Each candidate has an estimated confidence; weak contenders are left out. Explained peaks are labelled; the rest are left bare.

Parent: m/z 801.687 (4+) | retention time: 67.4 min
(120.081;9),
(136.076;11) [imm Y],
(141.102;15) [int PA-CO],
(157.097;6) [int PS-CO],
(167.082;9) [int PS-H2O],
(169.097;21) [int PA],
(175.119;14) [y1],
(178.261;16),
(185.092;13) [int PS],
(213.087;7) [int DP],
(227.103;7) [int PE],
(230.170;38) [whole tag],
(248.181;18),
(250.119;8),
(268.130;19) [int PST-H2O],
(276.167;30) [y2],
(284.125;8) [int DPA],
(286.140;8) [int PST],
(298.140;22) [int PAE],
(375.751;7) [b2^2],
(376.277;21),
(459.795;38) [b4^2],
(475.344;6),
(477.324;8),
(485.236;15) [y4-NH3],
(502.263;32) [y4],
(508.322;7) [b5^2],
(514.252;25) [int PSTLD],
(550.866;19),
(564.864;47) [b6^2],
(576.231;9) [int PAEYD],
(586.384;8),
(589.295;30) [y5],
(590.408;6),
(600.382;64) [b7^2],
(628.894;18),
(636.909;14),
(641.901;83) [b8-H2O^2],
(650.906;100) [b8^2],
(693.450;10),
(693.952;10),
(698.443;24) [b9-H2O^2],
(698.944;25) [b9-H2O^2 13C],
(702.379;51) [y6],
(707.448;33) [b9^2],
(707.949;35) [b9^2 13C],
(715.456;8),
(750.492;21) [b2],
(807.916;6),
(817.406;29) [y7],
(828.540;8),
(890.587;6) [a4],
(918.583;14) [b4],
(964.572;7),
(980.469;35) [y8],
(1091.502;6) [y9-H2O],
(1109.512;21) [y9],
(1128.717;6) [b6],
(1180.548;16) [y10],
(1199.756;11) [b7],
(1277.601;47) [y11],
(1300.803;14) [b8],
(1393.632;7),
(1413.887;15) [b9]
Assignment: [+229.1629]-YK[+229.1629]PAPLATLPSTLDPAEYDLSPETR [0.99]
Chemical formula: C140[13C]8H233N31[15N]2O45
Calculated monoisotopic mass: 3202.7167 Da
Share of listed intensity explained: 84%
Bonds covered: 17 of 24
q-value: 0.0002
Protein match: NADH dehydrogenase [ubiquinone] 1 beta subcomplex subunit 4 (Ndufb4, G3HAI5)
Organism: Cricetulus griseus
Residues the ladder does not order: Y1-K2, P3-A4, P10-D14, P22-E23

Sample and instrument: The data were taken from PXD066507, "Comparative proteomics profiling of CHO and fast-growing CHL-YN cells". Biological source: Cricetulus griseus. The study compares the proteomes of antibody-producing Chinese hamster lung (CHL-YN) cells, antibody-producing CHO-K1 cells and Chinese hamster lung tissue. The aim is to find which features of the fast-growing CHL-YN host come from the tissue and which are unique to the cell line. Biological triplicates of each group were TMT10plex-labelled, pooled and fractionated into 24 fractions, so each run holds all groups. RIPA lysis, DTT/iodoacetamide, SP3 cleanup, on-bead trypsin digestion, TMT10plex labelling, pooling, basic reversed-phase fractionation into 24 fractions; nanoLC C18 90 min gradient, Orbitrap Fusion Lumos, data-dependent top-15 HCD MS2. Conditions of this sample: tmt channels: CHO-K1-IgG cells, CHL-YN-IgG cells, lung tissue (triplicates); fraction: 12. The protein sample was treated with trypsin for digestion. Run on Orbitrap Fusion Lumos, fragmented with HCD.